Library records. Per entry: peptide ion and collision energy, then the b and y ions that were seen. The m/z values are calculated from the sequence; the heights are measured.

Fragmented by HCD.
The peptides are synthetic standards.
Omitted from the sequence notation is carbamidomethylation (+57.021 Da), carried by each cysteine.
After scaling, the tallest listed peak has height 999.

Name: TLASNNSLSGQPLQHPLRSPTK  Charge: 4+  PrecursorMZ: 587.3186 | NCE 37
> 147.113 86 (y1)
> 215.139 566 (b2)
> 248.160 27 (y2)
> 286.176 130 (b3)
> 345.213 117 (y3)
> 355.205 47 (y9^3)
> 373.208 47 (b4)
> 399.745 71 (y7^2)
> 425.251 54 (y11^3)
> 432.245 119 (y4)
> 468.275 122 (y8^2)
> 487.251 63 (b5)
> 532.304 66 (y9^2)
> 588.346 87 (y5)
> 588.846 80 (y10^2)
> 601.294 115 (b6)
> 637.372 999 (y11^2)
> 688.326 101 (b7)
> 700.371 24 (b20^3)
> 701.430 50 (y6)
> 711.378 9 (y20^3)
> 729.912 188 (y13^2)
> 773.428 525 (y14^2)
> 798.483 844 (y7)
> 829.970 120 (y15^2)
> 873.487 54 (y16^2)
> 930.508 27 (y17^2)
> 935.542 338 (y8)
> 987.529 12 (y18^2)
> 1063.601 114 (y9)
> 1176.685 35 (y10)
> 1273.738 170 (y11)

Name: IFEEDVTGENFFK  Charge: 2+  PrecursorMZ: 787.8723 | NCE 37
> 147.113 270 (y1)
> 261.160 999 (b2)
> 294.181 597 (y2)
> 390.202 152 (b3)
> 441.250 440 (y3)
> 519.245 39 (b4)
> 555.293 594 (y4)
> 593.275 13 (y10^2)
> 634.272 73 (b5)
> 684.335 144 (y5)
> 741.357 655 (y6)
> 834.388 13 (b7)
> 842.404 957 (y7)
> 941.473 297 (y8)
> 1056.500 298 (y9)
> 1185.542 230 (y10)
> 1314.585 226 (y11)
> 1461.653 64 (y12)

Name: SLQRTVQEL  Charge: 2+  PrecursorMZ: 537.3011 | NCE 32
> 132.102 910 (y1)
> 201.123 460 (b2)
> 373.214 193 (y6^2)
> 389.203 146 (y3)
> 485.283 389 (b4)
> 586.331 253 (b5)
> 685.399 706 (b6)
> 745.420 285 (y6)
> 813.458 999 (b7)
> 873.479 590 (y7)
> 942.500 396 (b8)

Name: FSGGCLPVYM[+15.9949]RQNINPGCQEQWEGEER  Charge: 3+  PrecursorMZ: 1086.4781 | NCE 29
> 175.119 63 (y1)
> 235.108 56 (b2)
> 304.162 109 (y2)
> 349.151 48 (b4)
> 490.226 196 (y4)
> 509.181 97 (b5)
> 619.268 91 (y5)
> 622.265 177 (b6)
> 675.773 23 (y10^2)
> 752.810 546 (y12^2)
> 763.848 45 (b13^2)
> 805.348 144 (y6)
> 809.831 49 (y13^2)
> 818.387 35 (b8)
> 820.390 52 (b14^2)
> 877.411 66 (b15^2)
> 933.406 120 (y7)
> 981.450 25 (b9)
> 1062.449 82 (y8)
> 1065.474 93 (y17^2)
> 1138.992 58 (y18^2)
> 1190.507 78 (y9)
> 1220.524 150 (y19^2)
> 1270.058 43 (y20^2)
> 1318.584 999 (y21^2)
> 1320.083 135 (b22^2)
> 1350.538 41 (y10)
> 1375.126 120 (y22^2)
> 1407.559 76 (y11)
> 1455.142 28 (y23^2)
> 1504.612 329 (y12)
> 1512.163 47 (y25^2)
> 1618.655 77 (y13)
> 1639.772 31 (b14)
> 1753.815 50 (b15)

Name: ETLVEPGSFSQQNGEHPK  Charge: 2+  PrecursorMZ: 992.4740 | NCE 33
> 231.098 176 (b2)
> 244.166 302 (y2)
> 344.182 541 (b3)
> 381.224 98 (y3)
> 443.250 262 (b4)
> 567.289 130 (y5)
> 572.293 107 (b5)
> 658.305 32 (y12^2)
> 681.331 126 (y6)
> 706.831 986 (y13^2)
> 809.390 102 (y7)
> 937.449 48 (y8)
> 960.467 152 (b9)
> 1024.481 255 (y9)
> 1171.549 162 (y10)
> 1258.581 91 (y11)
> 1315.603 93 (y12)
> 1412.655 999 (y13)
> 1541.698 137 (y14)

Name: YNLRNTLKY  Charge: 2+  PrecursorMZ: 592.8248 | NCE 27
> 182.081 48 (y1)
> 278.114 59 (b2)
> 310.176 250 (y2)
> 381.698 45 (b6^2)
> 391.198 5 (b3)
> 423.260 15 (y3)
> 438.240 13 (b7^2)
> 454.272 6 (y7^2)
> 502.288 128 (b8^2)
> 511.293 210 (y8^2)
> 524.308 5 (y4)
> 547.299 21 (b4)
> 638.351 4 (y5)
> 661.342 20 (b5)
> 762.389 151 (b6)
> 794.452 22 (y6)
> 875.473 999 (b7)
> 907.536 29 (y7)
> 1003.568 60 (b8)
> 1021.579 21 (y8)

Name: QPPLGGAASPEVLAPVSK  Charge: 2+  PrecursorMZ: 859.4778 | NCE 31
> 147.113 192 (y1)
> 226.119 115 (b2)
> 234.145 316 (y2)
> 323.171 48 (b3)
> 333.213 24 (y3)
> 430.266 999 (y4)
> 436.255 140 (b4)
> 493.277 93 (b5)
> 501.303 256 (y5)
> 614.387 106 (y6)
> 621.336 138 (b7)
> 692.373 79 (b8)
> 713.456 20 (y7)
> 746.922 100 (y16^2)
> 779.405 92 (b9)
> 795.448 14 (y17^2)
> 876.457 44 (b10)
> 939.551 148 (y9)
> 1005.500 108 (b11)
> 1026.583 81 (y10)
> 1097.620 104 (y11)
> 1104.568 97 (b12)
> 1168.657 49 (y12)
> 1217.652 103 (b13)
> 1225.679 99 (y13)
> 1282.700 191 (y14)
> 1288.690 144 (b14)
> 1395.784 27 (y15)

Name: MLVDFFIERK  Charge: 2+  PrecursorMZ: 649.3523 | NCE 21
> 147.113 714 (y1)
> 245.132 999 (b2)
> 303.214 448 (y2)
> 344.200 369 (b3)
> 459.227 574 (b4)
> 527.290 969 (y8^2)
> 545.341 258 (y4)
> 576.299 201 (b9^2)
> 583.832 280 (y9^2)
> 606.296 318 (b5)
> 692.409 222 (y5)
> 753.364 142 (b6)
> 839.477 643 (y6)
> 954.504 729 (y7)
> 995.491 147 (b8)
> 1053.573 925 (y8)
> 1151.592 251 (b9)
> 1166.657 145 (y9)